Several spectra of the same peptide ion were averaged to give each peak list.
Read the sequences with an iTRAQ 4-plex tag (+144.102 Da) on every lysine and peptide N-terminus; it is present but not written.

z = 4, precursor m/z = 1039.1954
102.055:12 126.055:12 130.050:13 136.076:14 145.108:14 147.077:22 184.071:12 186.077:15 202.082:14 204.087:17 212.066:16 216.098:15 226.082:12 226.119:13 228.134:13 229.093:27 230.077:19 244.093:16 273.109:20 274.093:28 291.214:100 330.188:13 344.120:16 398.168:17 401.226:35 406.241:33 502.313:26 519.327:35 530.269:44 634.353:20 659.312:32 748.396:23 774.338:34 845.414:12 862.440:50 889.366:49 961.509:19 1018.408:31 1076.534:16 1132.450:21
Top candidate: GAGAEEDDENNSNLDNTNNENNINM(ox)NNDVNNDLDK
Probability: 0.90
Modifications: oxidation on M25 | Calculated monoisotopic mass: 4152.7526 Da | Order not shown by the fragments: G1-G3, N11-N27
Peak identities:
102.055  imm E
145.108  cleaved tag
184.071  internal-NS-H2O
202.082  internal-NS
216.098  internal-NT
226.082  internal-EN-H2O
228.134  internal-NL
229.093  internal-NN
230.077  internal-DN
244.093  internal-EN
291.214  y1
330.188  b3
344.120  internal-NND
401.226  b4
406.241  y2
519.327  y3
530.269  b5
634.353  y4
659.312  b6
748.396  y5
774.338  b7
845.414  y6-NH3
862.440  y6
889.366  b8
961.509  y7
1018.408  b9
1076.534  y8
1132.450  b10

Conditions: This sample is of Plasmodium falciparum origin. Spectra were acquired by HCD fragmentation.